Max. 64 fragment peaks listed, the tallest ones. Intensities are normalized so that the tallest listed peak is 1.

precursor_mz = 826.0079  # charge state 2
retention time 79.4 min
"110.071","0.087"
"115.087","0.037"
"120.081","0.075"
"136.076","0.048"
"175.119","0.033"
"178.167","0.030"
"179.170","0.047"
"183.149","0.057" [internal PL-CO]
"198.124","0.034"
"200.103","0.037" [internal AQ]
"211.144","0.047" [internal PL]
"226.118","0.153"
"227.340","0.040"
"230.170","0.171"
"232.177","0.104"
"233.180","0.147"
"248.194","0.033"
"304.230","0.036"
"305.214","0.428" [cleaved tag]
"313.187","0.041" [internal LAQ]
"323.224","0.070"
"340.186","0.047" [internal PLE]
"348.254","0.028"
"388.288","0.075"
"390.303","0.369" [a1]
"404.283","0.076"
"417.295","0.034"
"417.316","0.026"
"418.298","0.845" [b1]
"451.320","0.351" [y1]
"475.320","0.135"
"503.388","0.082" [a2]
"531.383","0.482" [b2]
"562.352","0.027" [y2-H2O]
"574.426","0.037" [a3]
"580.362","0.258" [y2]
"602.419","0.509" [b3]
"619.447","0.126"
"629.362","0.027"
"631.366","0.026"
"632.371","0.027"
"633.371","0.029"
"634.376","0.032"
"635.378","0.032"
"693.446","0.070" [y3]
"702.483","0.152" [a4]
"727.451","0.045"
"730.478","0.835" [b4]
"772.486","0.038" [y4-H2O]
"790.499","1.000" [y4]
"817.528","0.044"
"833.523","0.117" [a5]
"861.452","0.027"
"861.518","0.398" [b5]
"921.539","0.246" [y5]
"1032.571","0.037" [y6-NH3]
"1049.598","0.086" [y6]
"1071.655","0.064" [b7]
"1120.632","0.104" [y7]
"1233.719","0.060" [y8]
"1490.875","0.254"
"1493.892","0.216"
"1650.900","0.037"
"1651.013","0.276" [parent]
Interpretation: (tmtpro)-LLAQMPLEK(tmtpro)
Estimated probability: 0.99
Elemental formula: C63[13C]14H133N13[15N]4O19S
Mass error: -1.4 ppm
Explained intensity: 74%
Cleavages seen: 8 of 8
Protein match: FRY microtubule binding protein (Fry, A0A096MKB4)
Location: 2114-2122
Protein's organism: Rattus norvegicus
Order not fixed by the main ion series: none

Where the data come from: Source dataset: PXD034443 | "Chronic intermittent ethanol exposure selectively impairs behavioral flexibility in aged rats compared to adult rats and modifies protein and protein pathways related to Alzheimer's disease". The sample is from Rattus norvegicus. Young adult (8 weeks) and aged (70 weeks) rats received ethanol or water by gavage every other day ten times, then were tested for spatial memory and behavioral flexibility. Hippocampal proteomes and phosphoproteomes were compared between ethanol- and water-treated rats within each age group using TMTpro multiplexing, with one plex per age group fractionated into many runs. Sample details: material: hippocampus; time: aged (70 weeks old at start); tmt mix: ethanol gavage and water gavage rats; fraction: 16. The digesting enzyme was trypsin. MS used: Q Exactive HF.